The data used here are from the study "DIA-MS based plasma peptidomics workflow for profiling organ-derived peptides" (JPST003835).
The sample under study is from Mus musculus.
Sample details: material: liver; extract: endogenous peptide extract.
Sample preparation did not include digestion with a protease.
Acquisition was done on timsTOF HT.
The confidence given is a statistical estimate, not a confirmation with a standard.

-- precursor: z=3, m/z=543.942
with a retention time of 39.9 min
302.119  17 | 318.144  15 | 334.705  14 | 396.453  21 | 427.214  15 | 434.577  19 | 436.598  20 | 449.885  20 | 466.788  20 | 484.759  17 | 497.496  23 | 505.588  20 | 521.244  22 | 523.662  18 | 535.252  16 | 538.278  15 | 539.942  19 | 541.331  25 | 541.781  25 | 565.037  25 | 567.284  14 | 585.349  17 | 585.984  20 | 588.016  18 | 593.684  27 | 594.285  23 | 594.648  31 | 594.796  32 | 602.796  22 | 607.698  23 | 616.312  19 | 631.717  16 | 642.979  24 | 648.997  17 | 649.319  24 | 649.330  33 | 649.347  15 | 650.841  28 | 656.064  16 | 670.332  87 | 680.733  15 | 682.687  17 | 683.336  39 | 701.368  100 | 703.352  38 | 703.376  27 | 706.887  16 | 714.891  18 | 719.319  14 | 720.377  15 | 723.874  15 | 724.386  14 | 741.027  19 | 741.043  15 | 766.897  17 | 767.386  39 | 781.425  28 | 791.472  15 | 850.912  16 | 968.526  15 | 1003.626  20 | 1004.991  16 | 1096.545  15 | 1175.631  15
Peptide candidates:
* PMTLGYWDIRGLAH (probable, 90%)
Modifications: none; Elemental formula: C75H112N20O19S; Calculated monoisotopic mass: 1628.8133 Da; Matched intensity: 13%; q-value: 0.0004; Residues the ladder does not order: L4-W7, D8-H14
Explained peaks: y12²⁺ = 701.368, y7 = 781.425, y11²⁺ = 650.841, y13²⁺ = 766.897, precursor-NH3³⁺ = 538.278